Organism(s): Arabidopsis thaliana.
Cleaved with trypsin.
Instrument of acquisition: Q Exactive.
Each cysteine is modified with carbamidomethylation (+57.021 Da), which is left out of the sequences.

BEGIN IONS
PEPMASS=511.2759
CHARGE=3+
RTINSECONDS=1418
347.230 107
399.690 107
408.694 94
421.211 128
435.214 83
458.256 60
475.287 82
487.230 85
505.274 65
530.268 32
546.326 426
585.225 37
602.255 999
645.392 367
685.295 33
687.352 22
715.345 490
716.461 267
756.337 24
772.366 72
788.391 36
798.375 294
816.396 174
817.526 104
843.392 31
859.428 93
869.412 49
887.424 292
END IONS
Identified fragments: y3+ at 347.23 | y4+ at 475.29 | y5+ at 546.33 | y6+ at 645.39 | b4+ at 487.23 | b5+ at 602.26 | b6+ at 715.35 | b7+ at 816.40 | b7++ at 408.69 | b8+ at 887.42 | y4-NH3+ at 458.26 | b5-NH3+ at 585.23 | b7-H2O+ at 798.38 | b7-H2O++ at 399.69 | b8-H2O+ at 869.41 | b8-H2O++ at 435.21 | a7+ at 788.39 | a8+ at 859.43 | precursor-H2O+++ at 505.27
Call: NRTDDLTAVAQISK
Match probability: 99%
PTMs: none; Precursor error: +3.7 ppm; Observed mass: 1530.806 Da; Order taken from the database: N1-D4, I12-K14